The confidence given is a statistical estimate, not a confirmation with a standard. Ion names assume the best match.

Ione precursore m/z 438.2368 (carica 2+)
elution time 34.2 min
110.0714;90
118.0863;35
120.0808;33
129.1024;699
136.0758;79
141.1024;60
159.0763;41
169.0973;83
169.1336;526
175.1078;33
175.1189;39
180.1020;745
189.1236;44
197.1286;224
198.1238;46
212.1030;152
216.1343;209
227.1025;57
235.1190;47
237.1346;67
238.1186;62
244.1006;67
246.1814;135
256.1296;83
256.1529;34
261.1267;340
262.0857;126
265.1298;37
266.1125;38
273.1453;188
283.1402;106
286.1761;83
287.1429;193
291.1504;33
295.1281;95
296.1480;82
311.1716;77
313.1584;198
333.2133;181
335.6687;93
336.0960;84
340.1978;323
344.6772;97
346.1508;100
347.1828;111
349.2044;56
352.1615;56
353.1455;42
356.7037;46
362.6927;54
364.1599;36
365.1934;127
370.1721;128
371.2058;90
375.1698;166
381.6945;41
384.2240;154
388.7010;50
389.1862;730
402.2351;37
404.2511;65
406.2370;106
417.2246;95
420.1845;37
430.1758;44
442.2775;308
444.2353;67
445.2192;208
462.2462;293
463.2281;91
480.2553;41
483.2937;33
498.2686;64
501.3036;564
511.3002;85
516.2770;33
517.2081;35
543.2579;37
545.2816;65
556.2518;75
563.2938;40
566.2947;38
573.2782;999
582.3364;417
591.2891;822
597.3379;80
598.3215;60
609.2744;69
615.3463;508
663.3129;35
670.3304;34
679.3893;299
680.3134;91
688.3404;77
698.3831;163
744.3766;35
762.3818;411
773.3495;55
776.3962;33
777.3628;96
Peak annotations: y1 = 118.0863, b2-CH4SO = 197.1286, y2 = 246.1814, b2 = 261.1267, b3-CH4SO = 311.1716, y3 = 333.2133, b3 = 375.1698, y7++ = 381.6945, y4 = 404.2511, precursor-CH4SO++ = 406.2370, y5-H2O = 483.2937, y5 = 501.3036, b5 = 543.2579, b6-CH4SO = 566.2947, y6-H2O = 597.3379, y6-NH3 = 598.3215, y6 = 615.3463, y7-CH4SO = 698.3831, y7-H2O = 744.3766, y7 = 762.3818
Plausible peptides:
1. IM(ox)NPASKV	0.99
Modified residues: oxidation on M2
Chemical formula: C37H66N10O12S
Intensity explained: 22%
Cleavages seen: 7 of 7
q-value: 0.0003
Measured neutral mass: 874.459 Da

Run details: The sample was prepared from Homo sapiens. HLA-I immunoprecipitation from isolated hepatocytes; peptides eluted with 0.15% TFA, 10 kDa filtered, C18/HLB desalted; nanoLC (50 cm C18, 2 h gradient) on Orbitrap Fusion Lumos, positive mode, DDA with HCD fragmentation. Sample details: extract: HLA-I bound peptides (immunoprecipitation). Digestion enzyme: none used. Instrument and fragmentation method: Orbitrap Fusion Lumos, HCD.